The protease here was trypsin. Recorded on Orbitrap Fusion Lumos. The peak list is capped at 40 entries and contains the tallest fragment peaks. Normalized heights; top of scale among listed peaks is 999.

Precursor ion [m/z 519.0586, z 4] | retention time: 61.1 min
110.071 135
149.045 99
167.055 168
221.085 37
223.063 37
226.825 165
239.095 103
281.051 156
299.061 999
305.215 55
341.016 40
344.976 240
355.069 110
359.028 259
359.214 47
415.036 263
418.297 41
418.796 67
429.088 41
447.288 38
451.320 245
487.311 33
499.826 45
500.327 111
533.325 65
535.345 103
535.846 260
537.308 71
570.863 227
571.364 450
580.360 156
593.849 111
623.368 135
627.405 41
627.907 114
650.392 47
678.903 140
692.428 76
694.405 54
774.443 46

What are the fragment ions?
451.320 [y1 +K(+304.21)], 580.360 [y2 +Q(+0.98)], 359.214 [y3(2+) +H], 774.443 [y4 +G], 418.297 [b1 +(+304.21)-L], 533.325 [b2 +D], 537.308 [b7(2+)], 593.849 [b8(2+) +I], 650.392 [b9(2+) +I], 678.903 [b10(2+) +G], 110.071 [immonium H], 305.215 [tag ion]

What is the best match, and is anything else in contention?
{"(+304.21)-LDGRPVMIIGHQ(+0.98)K(+304.21)": "firm, 99%"}

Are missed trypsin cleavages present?
Zero.